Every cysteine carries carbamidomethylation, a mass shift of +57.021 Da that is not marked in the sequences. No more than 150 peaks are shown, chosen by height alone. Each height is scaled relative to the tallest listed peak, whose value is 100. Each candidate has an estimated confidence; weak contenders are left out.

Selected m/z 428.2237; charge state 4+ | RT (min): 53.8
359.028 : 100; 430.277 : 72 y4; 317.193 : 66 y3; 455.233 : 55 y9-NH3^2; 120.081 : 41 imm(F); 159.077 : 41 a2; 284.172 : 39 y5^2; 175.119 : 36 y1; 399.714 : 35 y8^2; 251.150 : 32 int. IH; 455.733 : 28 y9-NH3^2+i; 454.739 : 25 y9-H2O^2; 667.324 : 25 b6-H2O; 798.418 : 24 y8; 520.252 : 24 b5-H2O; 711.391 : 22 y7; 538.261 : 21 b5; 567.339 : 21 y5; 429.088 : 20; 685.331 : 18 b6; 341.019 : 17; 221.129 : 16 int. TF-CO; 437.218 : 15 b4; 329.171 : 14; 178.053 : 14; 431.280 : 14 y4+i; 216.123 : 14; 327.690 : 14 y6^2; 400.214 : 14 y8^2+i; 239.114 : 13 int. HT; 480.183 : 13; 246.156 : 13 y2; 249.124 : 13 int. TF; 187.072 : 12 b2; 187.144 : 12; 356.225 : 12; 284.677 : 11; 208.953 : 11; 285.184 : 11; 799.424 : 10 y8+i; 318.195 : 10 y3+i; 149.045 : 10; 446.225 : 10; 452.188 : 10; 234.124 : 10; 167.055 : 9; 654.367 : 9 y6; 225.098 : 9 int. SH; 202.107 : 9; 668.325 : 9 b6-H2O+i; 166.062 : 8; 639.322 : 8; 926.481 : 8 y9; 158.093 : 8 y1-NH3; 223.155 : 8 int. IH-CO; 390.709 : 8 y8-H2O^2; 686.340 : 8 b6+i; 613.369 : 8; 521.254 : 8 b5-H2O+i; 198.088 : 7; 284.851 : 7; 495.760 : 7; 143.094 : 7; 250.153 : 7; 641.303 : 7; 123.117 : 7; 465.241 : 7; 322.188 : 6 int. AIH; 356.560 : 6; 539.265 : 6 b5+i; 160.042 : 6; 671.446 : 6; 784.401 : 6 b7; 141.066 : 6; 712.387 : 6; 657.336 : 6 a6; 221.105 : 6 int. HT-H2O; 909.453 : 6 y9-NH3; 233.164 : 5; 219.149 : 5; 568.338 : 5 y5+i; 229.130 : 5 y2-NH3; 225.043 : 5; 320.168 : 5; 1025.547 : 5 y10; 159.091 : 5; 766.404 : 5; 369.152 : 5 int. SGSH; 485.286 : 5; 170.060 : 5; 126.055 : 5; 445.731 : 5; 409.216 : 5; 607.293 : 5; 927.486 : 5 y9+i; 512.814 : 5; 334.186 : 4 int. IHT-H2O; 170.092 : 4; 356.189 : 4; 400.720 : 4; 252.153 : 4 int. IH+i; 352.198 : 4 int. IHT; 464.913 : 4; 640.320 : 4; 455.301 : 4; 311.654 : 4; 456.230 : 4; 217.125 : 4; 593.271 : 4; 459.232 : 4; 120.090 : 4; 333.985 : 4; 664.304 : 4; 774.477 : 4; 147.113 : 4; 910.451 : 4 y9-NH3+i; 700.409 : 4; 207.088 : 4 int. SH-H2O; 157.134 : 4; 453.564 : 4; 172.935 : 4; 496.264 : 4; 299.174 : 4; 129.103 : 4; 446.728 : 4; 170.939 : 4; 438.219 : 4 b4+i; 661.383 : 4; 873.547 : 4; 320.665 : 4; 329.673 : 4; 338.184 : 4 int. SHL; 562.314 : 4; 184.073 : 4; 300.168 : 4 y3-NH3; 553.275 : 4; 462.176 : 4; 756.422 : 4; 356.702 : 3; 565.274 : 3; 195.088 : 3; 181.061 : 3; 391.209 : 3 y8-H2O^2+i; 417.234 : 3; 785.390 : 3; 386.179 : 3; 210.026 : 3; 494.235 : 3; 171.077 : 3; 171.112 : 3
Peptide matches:
1. N(deam)AIHTFVQSGSHLAAR: 0.98
Mods: deamidation on N1
Molecular formula: C74H116N24O23
Precursor mass error: +0.7 ppm
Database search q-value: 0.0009
Species: Homo sapiens
Precursor neutral mass: 1708.866 Da
Stretches of unproven order: N1-A2, I3-H4

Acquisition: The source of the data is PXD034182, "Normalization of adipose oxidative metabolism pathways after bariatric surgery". The sample was obtained from Homo sapiens. Tissue lysed in 1% sodium deoxycholate, top-12 serum protein depletion, reduction, alkylation, trypsin in-solution digestion, C18 desalting; nanoLC (Easy-nLC1200, C18) coupled to Q Exactive HF, label-free DDA. Sample details: material: subcutaneous abdominal adipose tissue; clinical group: morbid obesity; time: baseline (at surgery). Digestion was done with trypsin. Run on Q Exactive HF, fragmented with HCD.